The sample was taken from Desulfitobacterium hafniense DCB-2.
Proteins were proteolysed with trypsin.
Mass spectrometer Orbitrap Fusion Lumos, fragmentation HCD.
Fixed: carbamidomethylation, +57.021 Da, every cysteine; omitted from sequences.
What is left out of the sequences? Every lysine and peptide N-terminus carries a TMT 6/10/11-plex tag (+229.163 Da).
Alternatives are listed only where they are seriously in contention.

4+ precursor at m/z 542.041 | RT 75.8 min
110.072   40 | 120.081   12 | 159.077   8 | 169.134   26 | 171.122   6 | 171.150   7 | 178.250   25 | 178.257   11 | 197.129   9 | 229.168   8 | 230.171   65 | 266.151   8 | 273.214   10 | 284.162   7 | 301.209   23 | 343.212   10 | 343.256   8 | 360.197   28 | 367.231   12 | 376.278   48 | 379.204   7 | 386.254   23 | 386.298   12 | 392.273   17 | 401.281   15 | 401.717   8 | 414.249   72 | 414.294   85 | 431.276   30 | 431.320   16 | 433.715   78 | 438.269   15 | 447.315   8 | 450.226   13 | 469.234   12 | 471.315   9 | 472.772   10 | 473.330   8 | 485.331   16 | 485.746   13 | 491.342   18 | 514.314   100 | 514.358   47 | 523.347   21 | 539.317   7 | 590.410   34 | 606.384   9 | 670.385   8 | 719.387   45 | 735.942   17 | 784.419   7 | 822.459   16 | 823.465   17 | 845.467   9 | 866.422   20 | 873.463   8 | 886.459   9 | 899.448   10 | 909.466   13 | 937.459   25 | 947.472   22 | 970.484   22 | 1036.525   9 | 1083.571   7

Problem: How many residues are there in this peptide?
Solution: Peptide length = 16 residues.

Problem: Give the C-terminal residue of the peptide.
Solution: Lysine, symbol K.

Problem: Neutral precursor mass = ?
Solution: Applying (m/z − 1.00728) × 4 yields 2164.135 Da.

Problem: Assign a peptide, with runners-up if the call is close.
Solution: HATGTSN[Deamidated]AIPVSEM[Oxidation]FK, probability 98%

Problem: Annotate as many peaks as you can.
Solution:
* 230.171 = cleaved tag
* 376.278 = y1
* 110.072 = imm. H
* 970.484 = b8
* 523.347 = y2
* 822.459 = y5-CH4SO
* 438.269 = b2
* 485.746 = b8 2+
* 450.226 = b7 2+
* 120.081 = imm. F
* 367.231 = b1
* 899.448 = b7
* 606.384 = y3-CH4SO
* 886.459 = y5
* 670.385 = y3
* 1083.571 = b9
* 784.419 = b6
* 539.317 = b3

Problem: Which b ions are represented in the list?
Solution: b1, b2, b3, b6, b7, b8 and b9.

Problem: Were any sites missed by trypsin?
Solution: No missed sites.

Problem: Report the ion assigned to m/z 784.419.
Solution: Peak at m/z 784.419, assigned b6: the first 6 residues (HATGTS), charge 1+.

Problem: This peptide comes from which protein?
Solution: ABC transporter substrate-binding protein (Dhaf_1947, B8FR72), residues 141 to 156.